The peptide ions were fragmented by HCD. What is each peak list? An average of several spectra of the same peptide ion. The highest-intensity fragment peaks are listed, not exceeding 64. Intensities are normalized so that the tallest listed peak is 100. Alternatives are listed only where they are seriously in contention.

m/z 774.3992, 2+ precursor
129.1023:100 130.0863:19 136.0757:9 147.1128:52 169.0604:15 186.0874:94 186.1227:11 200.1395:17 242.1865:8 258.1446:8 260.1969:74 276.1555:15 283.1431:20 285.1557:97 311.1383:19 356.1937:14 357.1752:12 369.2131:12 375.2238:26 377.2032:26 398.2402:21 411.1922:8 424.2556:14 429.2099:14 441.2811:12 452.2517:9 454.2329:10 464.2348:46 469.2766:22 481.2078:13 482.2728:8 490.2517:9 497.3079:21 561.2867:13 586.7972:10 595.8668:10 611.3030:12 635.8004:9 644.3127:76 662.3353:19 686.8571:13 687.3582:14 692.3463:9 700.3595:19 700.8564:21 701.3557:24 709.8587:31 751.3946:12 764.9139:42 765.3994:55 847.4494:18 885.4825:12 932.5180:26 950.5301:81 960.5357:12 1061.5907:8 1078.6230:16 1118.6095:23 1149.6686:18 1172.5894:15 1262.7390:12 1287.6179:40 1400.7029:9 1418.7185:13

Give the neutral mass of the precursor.
Result 1546.784 Da; calc: (m/z − 1.00728) × 2.

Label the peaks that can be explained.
[(129.1023, "y1-H2O"), (260.1969, "y2"), (765.3994, "parent-H2O 2+"), (147.1128, "y1"), (375.2238, "y3"), (283.1431, "b3-NH3"), (662.3353, "y6"), (700.3595, "b7"), (130.0863, "y1-NH3"), (429.2099, "b4"), (561.2867, "y5"), (186.1227, "b2"), (692.3463, "b13-H2O 2+"), (635.8004, "b12-H2O 2+"), (490.2517, "y4"), (242.1865, "y2-H2O")]

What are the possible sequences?
KGNEGTIK(cm)TADDLK
Probability correct: 0.99
Also possible: none found

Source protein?
L-cystine-binding protein TcyJ (tcyJ, P0AEM9), residues 135 to 148.

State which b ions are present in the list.
b2, b4 and b7.

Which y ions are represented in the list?
y1, y2, y3, y4, y5 and y6.

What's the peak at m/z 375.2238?
m/z 375.2238 is y3: the last 3 residues (DLK), charge 1+.